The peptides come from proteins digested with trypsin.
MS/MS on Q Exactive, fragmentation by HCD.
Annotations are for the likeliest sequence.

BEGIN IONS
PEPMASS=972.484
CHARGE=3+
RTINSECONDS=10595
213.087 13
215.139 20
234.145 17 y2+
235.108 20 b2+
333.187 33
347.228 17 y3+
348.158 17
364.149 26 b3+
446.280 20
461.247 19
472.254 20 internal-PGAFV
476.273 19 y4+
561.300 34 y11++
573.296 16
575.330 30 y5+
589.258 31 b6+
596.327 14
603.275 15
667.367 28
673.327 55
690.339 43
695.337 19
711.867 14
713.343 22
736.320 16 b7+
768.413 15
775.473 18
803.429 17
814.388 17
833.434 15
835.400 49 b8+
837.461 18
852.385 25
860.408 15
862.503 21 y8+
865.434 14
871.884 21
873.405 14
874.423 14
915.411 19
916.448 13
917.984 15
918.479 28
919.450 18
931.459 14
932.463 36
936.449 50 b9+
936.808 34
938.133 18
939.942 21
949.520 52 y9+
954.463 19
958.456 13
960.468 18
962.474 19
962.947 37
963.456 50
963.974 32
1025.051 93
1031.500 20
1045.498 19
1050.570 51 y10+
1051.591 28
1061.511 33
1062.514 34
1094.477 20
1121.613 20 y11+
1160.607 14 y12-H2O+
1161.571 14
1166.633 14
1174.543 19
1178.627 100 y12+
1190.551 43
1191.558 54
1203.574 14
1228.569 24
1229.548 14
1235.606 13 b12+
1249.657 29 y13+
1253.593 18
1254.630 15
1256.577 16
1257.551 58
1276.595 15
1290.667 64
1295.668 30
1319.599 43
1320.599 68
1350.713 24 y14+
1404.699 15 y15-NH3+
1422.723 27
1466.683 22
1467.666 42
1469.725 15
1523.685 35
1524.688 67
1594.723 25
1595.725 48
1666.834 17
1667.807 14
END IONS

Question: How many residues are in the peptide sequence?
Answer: 30 residues in total.

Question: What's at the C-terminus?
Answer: Residue: lysine (K).

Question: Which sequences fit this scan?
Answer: YAEPGAFVTPTTTASATAGATSSSIVELSK
Match probability: 0.99
Looks chimeric with: LSM(ox)AGFEEEEIEDLSAR (2+), giving y3+ 333.187, b3+ 348.158, y6+ 690.339, y7+ 803.429, y8+ 932.463, y9+ 1061.511, y10+ 1190.551, y11+ 1319.599, y13+ 1523.685, y14+ 1594.723